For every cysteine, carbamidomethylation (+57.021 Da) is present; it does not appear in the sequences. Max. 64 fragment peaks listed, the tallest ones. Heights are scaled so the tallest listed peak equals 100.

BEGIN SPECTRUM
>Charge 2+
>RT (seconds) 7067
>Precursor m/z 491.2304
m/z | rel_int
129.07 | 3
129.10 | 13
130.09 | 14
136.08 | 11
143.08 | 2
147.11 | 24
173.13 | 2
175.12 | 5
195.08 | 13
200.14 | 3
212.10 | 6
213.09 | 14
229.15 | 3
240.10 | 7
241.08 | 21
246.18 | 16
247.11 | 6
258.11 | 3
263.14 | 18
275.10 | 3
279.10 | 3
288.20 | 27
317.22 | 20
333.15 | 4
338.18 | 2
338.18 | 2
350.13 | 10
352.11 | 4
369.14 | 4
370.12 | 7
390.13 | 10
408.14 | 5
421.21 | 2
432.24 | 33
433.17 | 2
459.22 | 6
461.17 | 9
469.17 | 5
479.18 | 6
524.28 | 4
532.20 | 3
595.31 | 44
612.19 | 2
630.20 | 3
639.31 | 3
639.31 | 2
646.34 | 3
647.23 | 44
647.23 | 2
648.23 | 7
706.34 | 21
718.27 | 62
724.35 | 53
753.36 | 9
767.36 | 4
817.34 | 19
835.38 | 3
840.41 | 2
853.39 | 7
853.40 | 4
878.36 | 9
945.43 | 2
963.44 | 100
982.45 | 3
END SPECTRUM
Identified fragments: y1-H2O (129.10), y1-NH3 (130.09), immonium Y (136.08), y1 (147.11), y2-NH3 (229.15), b2-H2O (240.10), b2-NH3 (241.08), y2 (246.18), b2 (258.11), int. YD (279.10), y3 (317.22), int. YDA (350.13), b3-H2O (369.14), b3-NH3 (370.12), int. EYD-H2O (390.13), int. EYD (408.14), y4 (432.24), int. EYDA (479.18), b4-H2O (532.20), y5 (595.31), b5-H2O (647.23), b5-H2O 13C (648.23), y6-H2O (706.34), b6-H2O (718.27), y6 (724.35), y7-H2O (835.38), y7 (853.39)
Rank 1: QEEYDAVK, probability 99%
Mods: none | Monoisotopic mass: 980.4451 Da | Cleavages seen: 7 of 7 | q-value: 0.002 | From protein: Malate dehydrogenase (mdh, A0A0V8RY54) | Protein positions: 316-323 | Organism: Schaalia odontolytica | Precursor neutral mass: 980.446 Da | Termini: one end was not made by the enzyme

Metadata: Biological source: Schaalia odontolytica. Recorded for this sample: material: cell wall; medium: brain heart infusion (BHI) broth; time: 24 h growth; extract: mutanolysin-released cell wall proteins. Cleavage enzyme: trypsin. Note that the instrument was Orbitrap Fusion.